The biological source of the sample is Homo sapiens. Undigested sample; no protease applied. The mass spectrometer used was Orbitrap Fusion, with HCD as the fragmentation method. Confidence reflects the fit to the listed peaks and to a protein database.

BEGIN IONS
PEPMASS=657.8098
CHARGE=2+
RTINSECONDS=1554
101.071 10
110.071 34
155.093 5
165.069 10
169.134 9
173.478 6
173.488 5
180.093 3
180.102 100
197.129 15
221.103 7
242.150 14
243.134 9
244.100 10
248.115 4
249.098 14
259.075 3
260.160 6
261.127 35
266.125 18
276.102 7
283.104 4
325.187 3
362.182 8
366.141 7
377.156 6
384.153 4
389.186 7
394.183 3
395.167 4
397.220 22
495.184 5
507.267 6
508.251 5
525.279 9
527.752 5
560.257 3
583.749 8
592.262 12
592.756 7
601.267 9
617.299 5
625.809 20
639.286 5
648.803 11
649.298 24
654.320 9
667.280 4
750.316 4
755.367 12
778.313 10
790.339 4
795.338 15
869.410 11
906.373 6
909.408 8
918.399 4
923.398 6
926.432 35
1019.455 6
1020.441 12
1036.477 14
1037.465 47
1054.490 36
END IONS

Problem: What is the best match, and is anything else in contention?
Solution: IM(+15.99)QGNTEQHQL (confidence 0.99)

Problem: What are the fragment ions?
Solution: 101.071 = Q immonium, 110.071 = H immonium, 197.129 = b2-CH4SO, 242.150 = y2-H2O, 243.134 = y2-NH3, 260.160 = y2, 261.127 = b2, 266.125 = internal QH, 276.102 = internal M(+15.99)Q, 325.187 = b3-CH4SO, 377.156 = internal EQH-H2O, 389.186 = b3, 394.183 = internal QHQ, 395.167 = internal EQH, 397.220 = y3, 507.267 = y4-H2O, 508.251 = y4-NH3, 525.279 = y4, 527.752 = y9++, 583.749 = b10-NH3++, 592.262 = b10++, 592.756 = y10-NH3++, 601.267 = y10++, 625.809 = precursor-CH4SO++, 648.803 = precursor-H2O++, 649.298 = precursor-NH3++, 654.320 = y5, 755.367 = y6, 790.339 = b7, 869.410 = y7, 909.408 = y8-NH3, 918.399 = b8, 926.432 = y8, 1036.477 = y9-H2O, 1054.490 = y9

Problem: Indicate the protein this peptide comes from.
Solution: Cyclin-dependent kinase 9 (CDK9, P50750), residues 228 to 238.

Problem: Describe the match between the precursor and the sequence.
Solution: Computed m/z 657.8090, giving +1.3 ppm error.

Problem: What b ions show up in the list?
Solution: b2, b3, b7, b8 and b10.